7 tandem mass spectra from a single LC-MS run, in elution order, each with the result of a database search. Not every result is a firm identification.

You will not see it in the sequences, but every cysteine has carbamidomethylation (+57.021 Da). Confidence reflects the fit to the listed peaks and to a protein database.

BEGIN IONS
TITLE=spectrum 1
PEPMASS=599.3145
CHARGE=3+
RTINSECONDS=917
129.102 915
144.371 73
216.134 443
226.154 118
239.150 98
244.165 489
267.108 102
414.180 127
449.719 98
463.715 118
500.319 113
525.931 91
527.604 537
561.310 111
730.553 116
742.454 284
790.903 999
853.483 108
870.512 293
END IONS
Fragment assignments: {"129.102": "y1-H2O", "216.134": "b2", "226.154": "y2-H2O", "244.165": "y2", "267.108": "HE internal", "414.180": "b7++", "463.715": "b8++", "500.319": "y4", "527.604": "y12+++", "742.454": "y5", "790.903": "y12++", "853.483": "y6-NH3", "870.512": "y6"}
Possible sequences:
1) SKHEEDTVQK[GG]QKPK: leaning
2) SKHEEDTVQKQK[GG]PK: doubtful
These differ only in where the modification sits.
Source protein: Rab3 GTPase-activating protein non-catalytic subunit (Rab3gap2, Q8BMG7); Protein positions: 352-365

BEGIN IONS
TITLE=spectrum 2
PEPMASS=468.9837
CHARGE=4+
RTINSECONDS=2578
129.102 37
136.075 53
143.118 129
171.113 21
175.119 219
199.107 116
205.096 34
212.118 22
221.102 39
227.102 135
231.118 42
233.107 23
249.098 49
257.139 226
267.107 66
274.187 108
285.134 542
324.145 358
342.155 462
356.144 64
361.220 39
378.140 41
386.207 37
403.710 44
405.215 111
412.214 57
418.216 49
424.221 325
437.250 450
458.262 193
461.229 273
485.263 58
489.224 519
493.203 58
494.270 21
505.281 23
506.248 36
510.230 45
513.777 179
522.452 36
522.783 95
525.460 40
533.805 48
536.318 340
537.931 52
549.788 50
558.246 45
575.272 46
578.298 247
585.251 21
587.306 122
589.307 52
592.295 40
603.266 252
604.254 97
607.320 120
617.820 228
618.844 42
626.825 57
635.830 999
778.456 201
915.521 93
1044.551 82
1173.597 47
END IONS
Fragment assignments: {"136.075": "Y immonium", "175.119": "y1", "199.107": "PE-CO internal", "205.096": "FG internal", "227.102": "PE internal", "249.098": "EH-H2O internal", "257.139": "a2", "267.107": "EH internal", "274.187": "y2", "285.134": "b2", "324.145": "b3-H2O", "342.155": "b3", "356.144": "PEE internal", "424.221": "y9+++", "437.250": "y3", "458.262": "y6++", "461.229": "a4", "489.224": "b4", "493.203": "PEEH internal", "513.777": "y7-H2O++", "522.783": "y7++", "536.318": "y4", "575.272": "a5", "578.298": "y8-H2O++", "585.251": "b5-H2O", "587.306": "y8++", "603.266": "b5", "626.825": "y9-H2O++", "635.830": "y9++", "778.456": "y5", "915.521": "y6", "1044.551": "y7", "1173.597": "y8"}
Possible sequences:
1) HFGFNPEEHK[GG]VYVR: confident
Mods: a diglycine remnant of ubiquitin on K10; Calculated mass: 1871.9067 Da; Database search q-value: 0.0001; Source protein: E3 ubiquitin-protein ligase RNF213 (Rnf213, E9Q555); Protein positions: 359-372; Order not shown by the fragments: H1-F2

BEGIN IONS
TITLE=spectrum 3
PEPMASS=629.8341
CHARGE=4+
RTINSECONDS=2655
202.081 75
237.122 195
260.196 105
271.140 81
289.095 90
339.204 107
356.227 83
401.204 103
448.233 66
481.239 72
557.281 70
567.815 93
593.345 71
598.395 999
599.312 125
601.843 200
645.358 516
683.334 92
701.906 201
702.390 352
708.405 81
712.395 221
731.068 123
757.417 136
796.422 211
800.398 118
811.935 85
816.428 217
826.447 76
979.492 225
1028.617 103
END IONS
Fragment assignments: {"202.081": "SN internal", "260.196": "y2", "289.095": "CQ internal", "339.204": "b2-NH3", "356.227": "b2", "598.395": "y6", "599.312": "b4", "601.843": "y12++", "645.358": "y13++", "701.906": "y14++", "712.395": "b5", "757.417": "y15-NH3++", "826.447": "b6"}
Possible sequences:
1) LK[GG]ENINCQLSNSSSTKPGALLK: fairly confident
Mods: a diglycine remnant of ubiquitin on K2; Calculated mass: 2515.3064 Da; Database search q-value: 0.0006; Source protein: Tripartite motif-containing protein 14 (Trim14, Q8BVW3); Protein positions: 229-250; Order not shown by the fragments: L1-K2, E3-N4, C7-Q8, N11-K16, P17-L20, L21-K22

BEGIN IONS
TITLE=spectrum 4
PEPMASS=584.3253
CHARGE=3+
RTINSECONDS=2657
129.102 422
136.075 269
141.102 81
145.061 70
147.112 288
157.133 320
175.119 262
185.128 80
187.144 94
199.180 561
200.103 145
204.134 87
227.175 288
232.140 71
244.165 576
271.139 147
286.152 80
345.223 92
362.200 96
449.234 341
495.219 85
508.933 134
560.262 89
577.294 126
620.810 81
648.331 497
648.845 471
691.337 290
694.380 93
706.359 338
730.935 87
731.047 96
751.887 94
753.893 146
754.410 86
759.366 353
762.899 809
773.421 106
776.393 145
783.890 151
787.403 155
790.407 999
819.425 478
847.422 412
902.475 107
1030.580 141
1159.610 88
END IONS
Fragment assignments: {"175.119": "y1", "199.180": "a2", "227.175": "b2", "232.140": "y2", "345.223": "y3", "495.219": "LDHE internal", "508.933": "y11+++", "648.845": "y9++", "706.359": "y10++", "753.893": "y11-H2O++", "762.899": "y11++", "902.475": "y6", "1030.580": "y7", "1159.610": "y8"}
Possible sequences:
1) IILDHEKEWK[GG]LGR: fairly confident
2) IILDHEK[GG]EWKLGR: doubtful
These differ only in where the modification sits.
Mods: a diglycine remnant of ubiquitin on K10; Calculated mass: 1749.9526 Da; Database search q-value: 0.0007; Source protein: Arginine--tRNA ligase, cytoplasmic (Rars1, Q9D0I9); Protein positions: 564-576; Order not shown by the fragments: E8-K10

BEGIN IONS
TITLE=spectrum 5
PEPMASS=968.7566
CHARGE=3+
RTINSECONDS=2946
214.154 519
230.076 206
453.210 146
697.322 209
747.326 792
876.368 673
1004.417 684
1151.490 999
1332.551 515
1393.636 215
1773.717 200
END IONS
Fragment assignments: {"214.154": "a2", "230.076": "GGD internal", "453.210": "b5-H2O", "697.322": "y10++", "747.326": "y6", "876.368": "y7", "1004.417": "y8", "1151.490": "y9", "1393.636": "y10"}
Possible sequences:
1) QIGGDGM[Oxidation]QDITDTYK[GG]FQEGQEEER: tentative

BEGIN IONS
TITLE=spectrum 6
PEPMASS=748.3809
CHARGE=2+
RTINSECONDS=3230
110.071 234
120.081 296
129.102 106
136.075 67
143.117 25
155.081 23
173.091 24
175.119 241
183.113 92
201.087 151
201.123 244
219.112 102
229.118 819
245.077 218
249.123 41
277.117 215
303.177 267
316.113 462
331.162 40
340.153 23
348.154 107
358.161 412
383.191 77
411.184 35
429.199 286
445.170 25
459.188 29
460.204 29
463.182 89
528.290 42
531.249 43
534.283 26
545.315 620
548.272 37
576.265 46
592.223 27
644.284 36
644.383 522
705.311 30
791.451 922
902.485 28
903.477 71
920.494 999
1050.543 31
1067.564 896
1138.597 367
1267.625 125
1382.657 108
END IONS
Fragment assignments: {"120.081": "F immonium", "173.091": "EA-CO internal", "175.119": "y1", "201.087": "EA internal", "201.123": "a2", "219.112": "AF internal", "229.118": "b2", "245.077": "DE internal", "249.123": "FE-CO internal", "277.117": "FE internal", "303.177": "y2", "316.113": "DEA internal", "340.153": "b3-H2O", "348.154": "EAF internal", "358.161": "b3", "411.184": "b4-H2O", "429.199": "b4", "463.182": "DEAF internal", "528.290": "y3-NH3", "534.283": "y7++", "545.315": "y3", "548.272": "a5", "576.265": "b5", "644.383": "y4", "705.311": "b6", "791.451": "y5", "902.485": "y6-H2O", "903.477": "y6-NH3", "920.494": "y6", "1050.543": "y7-NH3", "1067.564": "y7", "1138.597": "y8", "1382.657": "y10"}
Possible sequences:
1) LDEAFEFVK[GG]QR: confident
Mods: a diglycine remnant of ubiquitin on K9; Calculated mass: 1494.7467 Da; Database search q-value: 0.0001; Source protein: Dual specificity protein phosphatase 1 (Dusp1, P28563); Protein positions: 281-291; Order not shown by the fragments: none

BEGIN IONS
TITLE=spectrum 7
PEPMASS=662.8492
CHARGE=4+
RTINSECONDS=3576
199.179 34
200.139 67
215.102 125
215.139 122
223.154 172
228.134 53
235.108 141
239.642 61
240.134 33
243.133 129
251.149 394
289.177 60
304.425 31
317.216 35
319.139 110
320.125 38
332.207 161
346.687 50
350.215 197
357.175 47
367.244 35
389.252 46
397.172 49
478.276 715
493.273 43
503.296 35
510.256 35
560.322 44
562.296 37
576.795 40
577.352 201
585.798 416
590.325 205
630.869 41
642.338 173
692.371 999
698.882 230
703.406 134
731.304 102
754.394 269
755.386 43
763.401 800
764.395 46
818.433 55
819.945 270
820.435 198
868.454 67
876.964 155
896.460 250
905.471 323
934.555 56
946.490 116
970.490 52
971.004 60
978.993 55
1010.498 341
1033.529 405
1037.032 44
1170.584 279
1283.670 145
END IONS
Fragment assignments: {"200.139": "VQ-CO internal", "215.102": "VD internal", "215.139": "IE-CO internal", "223.154": "a2", "228.134": "VQ internal", "239.642": "b4++", "243.133": "IE internal", "251.149": "b2", "289.177": "b5++", "319.139": "FGN internal", "320.125": "DFG internal", "332.207": "b3-H2O", "346.687": "b6++", "350.215": "b3", "357.175": "NIE internal", "389.252": "y2", "478.276": "b4", "493.273": "EIIH internal", "503.296": "y3", "560.322": "b5-NH3", "562.296": "b10++", "576.795": "y9-H2O++", "577.352": "b5", "585.798": "y9++", "590.325": "y4", "642.338": "y10++", "692.371": "b6", "698.882": "y11++", "703.406": "y5", "754.394": "y12-H2O++", "763.401": "y12++", "818.433": "y6", "819.945": "y13++", "868.454": "y14-NH3++", "876.964": "y14++", "896.460": "b8", "905.471": "y15++", "946.490": "y7", "970.490": "y16-NH3++", "978.993": "y16++", "1010.498": "b9", "1033.529": "y8", "1170.584": "y9", "1283.670": "y10"}
Possible sequences:
1) HLVQVDFGNIEIIHSQDLSNK[GG]K: confident
Mods: a diglycine remnant of ubiquitin on K21; Calculated mass: 2647.3718 Da; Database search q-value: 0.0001; Source protein: E3 ubiquitin-protein ligase RNF213 (Rnf213, E9Q555); Protein positions: 1146-1167; Order not shown by the fragments: H1-L2, K21-K22

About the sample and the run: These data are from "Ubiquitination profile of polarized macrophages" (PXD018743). The specimen is from Mus musculus. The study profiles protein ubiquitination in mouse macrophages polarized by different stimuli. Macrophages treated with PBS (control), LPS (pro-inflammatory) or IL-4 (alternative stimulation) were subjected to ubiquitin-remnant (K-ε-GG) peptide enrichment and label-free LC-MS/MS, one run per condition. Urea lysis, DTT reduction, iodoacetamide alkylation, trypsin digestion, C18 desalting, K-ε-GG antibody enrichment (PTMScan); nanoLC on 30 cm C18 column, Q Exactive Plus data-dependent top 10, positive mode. Conditions of this sample: material: macrophages; treatment: lipopolysaccharide; extract: K-ε-GG ubiquitin remnant peptide enrichment. Proteins were cut into peptides with trypsin. These are HCD spectra.